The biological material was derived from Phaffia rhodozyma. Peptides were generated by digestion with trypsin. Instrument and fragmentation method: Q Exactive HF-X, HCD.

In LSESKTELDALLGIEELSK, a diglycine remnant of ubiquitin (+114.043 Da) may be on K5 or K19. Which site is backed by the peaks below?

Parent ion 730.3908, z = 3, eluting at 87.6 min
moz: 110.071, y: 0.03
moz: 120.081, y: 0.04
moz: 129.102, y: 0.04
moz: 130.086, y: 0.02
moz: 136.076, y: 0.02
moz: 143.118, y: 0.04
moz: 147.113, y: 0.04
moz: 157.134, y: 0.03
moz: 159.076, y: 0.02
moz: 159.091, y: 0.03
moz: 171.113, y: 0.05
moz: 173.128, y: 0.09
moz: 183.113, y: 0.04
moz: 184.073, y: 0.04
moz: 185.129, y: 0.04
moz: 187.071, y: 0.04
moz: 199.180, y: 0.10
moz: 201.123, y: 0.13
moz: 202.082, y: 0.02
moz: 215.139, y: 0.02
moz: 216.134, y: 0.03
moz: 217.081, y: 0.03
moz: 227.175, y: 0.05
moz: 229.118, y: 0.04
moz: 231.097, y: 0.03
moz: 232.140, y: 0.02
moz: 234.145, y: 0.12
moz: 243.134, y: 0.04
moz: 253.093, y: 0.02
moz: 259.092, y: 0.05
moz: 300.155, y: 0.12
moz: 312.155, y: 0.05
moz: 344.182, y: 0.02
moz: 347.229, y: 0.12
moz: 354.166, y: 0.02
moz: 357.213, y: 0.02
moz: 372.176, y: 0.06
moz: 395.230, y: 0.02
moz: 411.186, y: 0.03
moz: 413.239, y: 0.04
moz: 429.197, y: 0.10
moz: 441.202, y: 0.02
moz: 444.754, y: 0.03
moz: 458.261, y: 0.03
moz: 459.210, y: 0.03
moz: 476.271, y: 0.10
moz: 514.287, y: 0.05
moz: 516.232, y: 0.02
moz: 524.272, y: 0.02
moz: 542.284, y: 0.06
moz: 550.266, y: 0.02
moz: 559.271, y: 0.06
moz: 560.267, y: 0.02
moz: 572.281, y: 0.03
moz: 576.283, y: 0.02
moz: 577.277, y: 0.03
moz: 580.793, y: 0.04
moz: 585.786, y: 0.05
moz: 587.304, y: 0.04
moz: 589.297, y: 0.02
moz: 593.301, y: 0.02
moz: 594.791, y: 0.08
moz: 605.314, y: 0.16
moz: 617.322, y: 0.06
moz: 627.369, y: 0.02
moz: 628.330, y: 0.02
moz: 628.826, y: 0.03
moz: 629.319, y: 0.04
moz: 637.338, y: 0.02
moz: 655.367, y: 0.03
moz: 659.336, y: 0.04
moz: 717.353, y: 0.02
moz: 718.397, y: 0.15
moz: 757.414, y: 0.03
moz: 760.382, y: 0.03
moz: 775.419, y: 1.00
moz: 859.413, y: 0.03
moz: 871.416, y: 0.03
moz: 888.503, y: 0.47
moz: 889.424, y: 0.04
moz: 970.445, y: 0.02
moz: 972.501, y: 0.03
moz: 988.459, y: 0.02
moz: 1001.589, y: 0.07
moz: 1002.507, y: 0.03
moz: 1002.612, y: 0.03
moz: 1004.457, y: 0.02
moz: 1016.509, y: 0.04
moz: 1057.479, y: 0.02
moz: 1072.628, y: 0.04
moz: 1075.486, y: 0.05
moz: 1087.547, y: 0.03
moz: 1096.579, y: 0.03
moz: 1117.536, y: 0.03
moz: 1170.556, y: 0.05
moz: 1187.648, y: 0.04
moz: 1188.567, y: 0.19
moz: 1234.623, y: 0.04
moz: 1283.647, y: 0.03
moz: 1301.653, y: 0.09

ion(s): y7 at 775.419, y8 at 888.503 and b10 at 1188.567 | fits: K5 | does not fit: K19. The modified site is K5, giving LSESK[GG]TELDALLGIEELSK.

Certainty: 99%
Peak assignments: 129.102 y1-H2O; 130.086 y1-NH3; 143.118 int(LG-CO); 147.113 y1; 157.134 int(AL-CO); 159.076 int(DA-CO); 171.113 int(LG); 173.128 a2; 183.113 b2-H2O; 185.129 int(AL); 187.071 int(DA); 199.180 int(LL-CO); 201.123 b2; 215.139 int(EL-CO); 216.134 y2-H2O; 217.081 int(SE); 227.175 int(LL); 229.118 int(LD); 231.097 int(TE); 234.145 y2; 243.134 int(EL); 259.092 int(EE); 300.155 int(LDA); 312.155 b3-H2O; 344.182 int(TEL); 347.229 y3; 354.166 int(IEE-H2O); 372.176 int(IEE); 413.239 int(LDAL); 429.197 int(ELDA); 444.754 y8 2+; 458.261 y4-H2O; 459.210 int(TELD); 476.271 y4; 550.266 b9-H2O 2+; 559.271 b9 2+; 560.267 int(ESK[GG]T); 585.786 b10-H2O 2+; 587.304 y5-H2O; 594.791 b10 2+; 605.314 y5; 659.336 b5; 718.397 y6; 757.414 y7-H2O; 760.382 b6; 775.419 y7; 871.416 b7-H2O; 888.503 y8; 889.424 b7; 1001.589 y9; 1002.507 b8; 1072.628 y10; 1117.536 b9; 1170.556 b10-H2O; 1187.648 y11; 1188.567 b10; 1283.647 b11-H2O; 1301.653 b11